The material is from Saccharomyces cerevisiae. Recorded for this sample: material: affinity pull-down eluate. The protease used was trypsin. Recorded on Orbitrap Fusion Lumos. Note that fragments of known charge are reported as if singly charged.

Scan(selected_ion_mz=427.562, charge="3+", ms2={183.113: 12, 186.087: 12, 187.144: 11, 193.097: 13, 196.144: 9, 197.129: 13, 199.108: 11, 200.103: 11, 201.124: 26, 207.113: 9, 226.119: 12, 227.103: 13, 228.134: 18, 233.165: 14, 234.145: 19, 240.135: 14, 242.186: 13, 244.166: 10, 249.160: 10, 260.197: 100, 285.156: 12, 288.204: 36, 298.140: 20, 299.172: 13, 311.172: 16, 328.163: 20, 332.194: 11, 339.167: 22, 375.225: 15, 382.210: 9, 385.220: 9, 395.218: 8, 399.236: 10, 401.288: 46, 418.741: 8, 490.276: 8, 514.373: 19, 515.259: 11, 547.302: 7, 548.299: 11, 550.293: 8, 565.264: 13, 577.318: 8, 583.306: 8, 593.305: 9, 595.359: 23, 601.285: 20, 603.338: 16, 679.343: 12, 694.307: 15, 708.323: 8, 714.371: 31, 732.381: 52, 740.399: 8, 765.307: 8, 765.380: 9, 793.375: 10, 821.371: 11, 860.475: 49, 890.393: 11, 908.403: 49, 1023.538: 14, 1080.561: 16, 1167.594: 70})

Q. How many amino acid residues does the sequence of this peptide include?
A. 11 amino acid residues.

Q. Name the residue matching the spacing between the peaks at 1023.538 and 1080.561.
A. The two peaks differ by 57.023; this matches glycine (G), residue mass 57.021.

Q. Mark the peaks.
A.
y(2) 260.197
y(3) 375.225
y(5) 603.338
y(6) 732.381
y(7) 860.475
y(8) 1023.538
y(9) 1080.561
y(10) 1167.594
b(2) 201.124
y(2)-H2O 242.186
y(6)-H2O 714.371
b(2)-H2O 183.113
b(3)-H2O 240.135

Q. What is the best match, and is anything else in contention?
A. ISGYKEEVDLK
Match confidence: 0.99
Lower-ranked matches: nothing close

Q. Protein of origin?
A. Antiviral helicase SKI2 (SKI2, P35207), residues 114 to 124.